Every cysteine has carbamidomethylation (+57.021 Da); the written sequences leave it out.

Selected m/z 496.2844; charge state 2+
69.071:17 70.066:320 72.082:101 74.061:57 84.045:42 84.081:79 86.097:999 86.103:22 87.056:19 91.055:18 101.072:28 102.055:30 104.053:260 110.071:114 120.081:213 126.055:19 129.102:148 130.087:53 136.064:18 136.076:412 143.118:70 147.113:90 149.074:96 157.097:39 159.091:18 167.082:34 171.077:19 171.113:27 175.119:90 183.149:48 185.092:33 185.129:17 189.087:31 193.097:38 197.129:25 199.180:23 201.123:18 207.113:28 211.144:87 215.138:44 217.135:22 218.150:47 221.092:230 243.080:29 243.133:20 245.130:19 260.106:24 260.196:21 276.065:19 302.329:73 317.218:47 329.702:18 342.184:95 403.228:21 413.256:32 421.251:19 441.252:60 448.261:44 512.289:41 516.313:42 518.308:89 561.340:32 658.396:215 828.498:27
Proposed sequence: YGLPLMVAK
Certainty: 99%
Modifications: none
Elemental formula: C47H78N10O11S
Theoretical neutral mass: 990.5572 Da
Error: -3.0 ppm
Share of listed intensity explained: 71%
Cleavages seen: 8 of 8
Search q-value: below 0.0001
Source protein: Mitotic spindle checkpoint protein MAD2 (QR46_3417, A0A132NRC3)
Position in protein: 47-55
Protein's organism: Giardia duodenalis
Precursor neutral mass: 990.554 Da
Stretches of unproven order: none
Interpreted peaks:
y1: 147.113
y2: 218.150
y3: 317.218
y4: 448.261
y5: 561.340
y6: 658.396
y6^2: 329.702
y8: 828.498
b2: 221.092
y1-H2O: 129.102
y1-NH3: 130.087
y2-NH3: 201.123
a2: 193.097
int(GL-CO): 143.118
int(GL): 171.113
int(LP-CO): 183.149
int(LP): 211.144
int(LM-CO): 217.135
int(LM): 245.130
int(PLM): 342.184
int(PLMV): 441.252
int(PLMVA): 512.289
imm. P: 70.066
imm. V: 72.082
imm. K-NH3: 84.081
imm. L/I: 86.097
imm. M: 104.053
imm. Y: 136.076

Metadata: The sample was obtained from Giardia duodenalis assemblage B. Cleaved with trypsin. Mass spectrometer: Q Exactive HF. Fragmentation method: HCD.